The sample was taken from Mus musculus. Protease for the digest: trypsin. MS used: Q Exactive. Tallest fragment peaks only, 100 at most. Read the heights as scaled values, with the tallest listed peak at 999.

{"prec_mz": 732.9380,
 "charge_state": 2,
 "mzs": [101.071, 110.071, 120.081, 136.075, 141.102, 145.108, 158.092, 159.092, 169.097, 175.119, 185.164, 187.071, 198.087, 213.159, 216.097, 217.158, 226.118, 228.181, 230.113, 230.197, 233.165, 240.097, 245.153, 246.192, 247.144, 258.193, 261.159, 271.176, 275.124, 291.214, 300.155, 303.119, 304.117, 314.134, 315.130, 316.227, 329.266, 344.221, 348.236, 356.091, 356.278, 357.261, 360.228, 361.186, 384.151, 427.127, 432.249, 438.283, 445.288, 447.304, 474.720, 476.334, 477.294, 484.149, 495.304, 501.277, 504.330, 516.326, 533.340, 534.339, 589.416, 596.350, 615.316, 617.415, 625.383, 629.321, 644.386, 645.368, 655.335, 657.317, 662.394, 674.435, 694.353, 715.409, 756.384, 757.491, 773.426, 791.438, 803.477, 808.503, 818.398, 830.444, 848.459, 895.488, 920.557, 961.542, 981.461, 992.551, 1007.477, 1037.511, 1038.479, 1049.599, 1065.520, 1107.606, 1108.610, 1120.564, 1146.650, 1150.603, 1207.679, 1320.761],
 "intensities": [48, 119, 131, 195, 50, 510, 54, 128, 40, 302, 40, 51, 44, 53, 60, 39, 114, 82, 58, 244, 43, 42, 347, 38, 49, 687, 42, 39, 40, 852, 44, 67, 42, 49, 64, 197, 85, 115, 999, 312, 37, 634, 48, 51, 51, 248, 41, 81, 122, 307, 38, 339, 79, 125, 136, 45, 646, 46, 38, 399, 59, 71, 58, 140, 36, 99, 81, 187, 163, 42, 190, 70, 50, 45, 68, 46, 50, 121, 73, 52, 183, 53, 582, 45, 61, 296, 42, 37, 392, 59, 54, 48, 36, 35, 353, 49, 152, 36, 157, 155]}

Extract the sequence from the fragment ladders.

Precursor (2+) at m/z 732.9380: neutral mass 1463.861 Da.

y series read C-terminus first; origin at water plus a proton (19.018):
y1 291.214: +272.196 = K(+144.10)
y2 348.236: +57.022 = G
y3 447.304: +99.068 = V
y4 534.339: +87.035 = S
y5 662.394: +128.055 = Q
y6 791.438: +129.044 = E
y7 848.459: +57.021 = G
y8 961.542: +113.083 = L/I
y9 1108.610: +147.068 = F
y10 1207.679: +99.069 = V
MH+ minus the last y ion: 257.19 = L/I with the terminal +144.10

The b ions, taken from the N-terminus, build up from a proton (1.007):
b1 258.193: +257.186 = L/I with the terminal +144.10
b2 357.261: +99.068 = V
b3 504.330: +147.069 = F
b4 617.415: +113.085 = L/I
b5 674.435: +57.020 = G
b6 803.477: +129.042 = E

Spectrum assigned to [+144.1021]-LVFLGEQSVGK[+144.1021] (calc. 1463.859 Da). The masses do not tell L from I, so that choice is not read from the ladders.

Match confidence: 0.99
Fragment annotation: y1 291.214; y2 348.236; y3 447.304; y4 534.339; y5 662.394; y6 791.438; y7 848.459; y8 961.542; y9 1108.610; y10 1207.679; b1 258.193; b2 357.261; b3 504.330; b4 617.415; b5 674.435; b6 803.477; y4-H2O 516.326; y5-H2O 644.386; y5-NH3 645.368; y6-H2O 773.426; y7-H2O 830.444; a1 230.197; a2 329.266; a3 476.334; a4 589.416; int(GE) 187.071; int(QS-H2O) 198.087; int(QS) 216.097; int(FL-CO) 233.165; int(VF) 247.144; int(FL) 261.159; int(LGE) 300.155; int(GEQ) 315.130; int(VFL) 360.228; imm Q 101.071; imm F 120.081; cleaved tag 145.108